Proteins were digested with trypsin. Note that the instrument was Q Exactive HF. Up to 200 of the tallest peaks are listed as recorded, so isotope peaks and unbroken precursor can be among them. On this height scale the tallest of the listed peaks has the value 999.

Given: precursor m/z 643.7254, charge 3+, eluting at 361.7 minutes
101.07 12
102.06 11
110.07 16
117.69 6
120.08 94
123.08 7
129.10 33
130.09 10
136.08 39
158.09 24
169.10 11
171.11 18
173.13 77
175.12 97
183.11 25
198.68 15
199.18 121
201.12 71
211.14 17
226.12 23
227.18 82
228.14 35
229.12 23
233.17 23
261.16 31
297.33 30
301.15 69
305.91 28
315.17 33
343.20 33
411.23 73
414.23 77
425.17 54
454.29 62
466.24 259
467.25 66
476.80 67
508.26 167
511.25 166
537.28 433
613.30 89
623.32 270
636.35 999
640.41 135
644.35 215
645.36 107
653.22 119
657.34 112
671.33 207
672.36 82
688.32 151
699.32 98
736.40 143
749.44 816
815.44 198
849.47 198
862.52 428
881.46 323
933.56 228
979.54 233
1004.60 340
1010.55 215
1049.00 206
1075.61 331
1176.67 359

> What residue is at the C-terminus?
Arginine (R).

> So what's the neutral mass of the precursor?
With 1.00728 as the proton mass, (m/z − 1.00728) × 3 = 1928.154 Da.

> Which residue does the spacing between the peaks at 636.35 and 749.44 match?
The peaks are 113.09 apart, matching leucine or isoleucine (L/I) with residue mass 113.08.

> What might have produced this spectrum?
* LILTGAAITAAALLVAYQR | 99%

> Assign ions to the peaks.
y1 (175.12); y3 (466.24); y4 (537.28); y5 (636.35); y6 (749.44); y7 (862.52); y8 (933.56); y9 (1004.60); y10 (1075.61); y11 (1176.67); b2 (227.18); b7 (640.41); y1-NH3 (158.09); a2 (199.18); int. VA (171.11); int. TGAA (301.15); int. TAAA (315.17); int. LTGA (343.20); imm. Q (101.07); imm. Y (136.08)

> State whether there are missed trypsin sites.
Count: 0.